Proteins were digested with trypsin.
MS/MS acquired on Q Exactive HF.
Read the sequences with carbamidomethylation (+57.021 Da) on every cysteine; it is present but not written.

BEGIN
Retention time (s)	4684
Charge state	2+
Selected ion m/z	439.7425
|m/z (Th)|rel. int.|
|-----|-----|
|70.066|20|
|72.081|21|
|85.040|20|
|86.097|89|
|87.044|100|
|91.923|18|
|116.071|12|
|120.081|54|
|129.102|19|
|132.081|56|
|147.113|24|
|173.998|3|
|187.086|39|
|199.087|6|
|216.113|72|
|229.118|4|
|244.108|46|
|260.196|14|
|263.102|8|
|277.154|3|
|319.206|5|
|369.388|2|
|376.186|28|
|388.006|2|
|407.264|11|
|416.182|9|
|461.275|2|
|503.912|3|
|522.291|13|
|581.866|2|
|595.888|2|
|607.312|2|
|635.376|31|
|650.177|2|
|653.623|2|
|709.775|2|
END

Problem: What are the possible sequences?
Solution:
- GWLDFLK - 99%

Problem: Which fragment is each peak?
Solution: 147.113 = y1 +K, 260.196 = y2 +L, 407.264 = y3 +F, 522.291 = y4 +D, 635.376 = y5 +L, 244.108 = b2 +GW, 129.102 = y1-H2O, 216.113 = a2, 229.118 = internal LD, 263.102 = internal DF, 376.186 = internal LDF, 86.097 = immonium L/I, 120.081 = immonium F

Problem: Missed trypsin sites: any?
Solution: No missed sites.

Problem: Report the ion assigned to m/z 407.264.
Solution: m/z: 407.264 | Ion: y3 | Description: the last 3 residues (FLK), charge 1+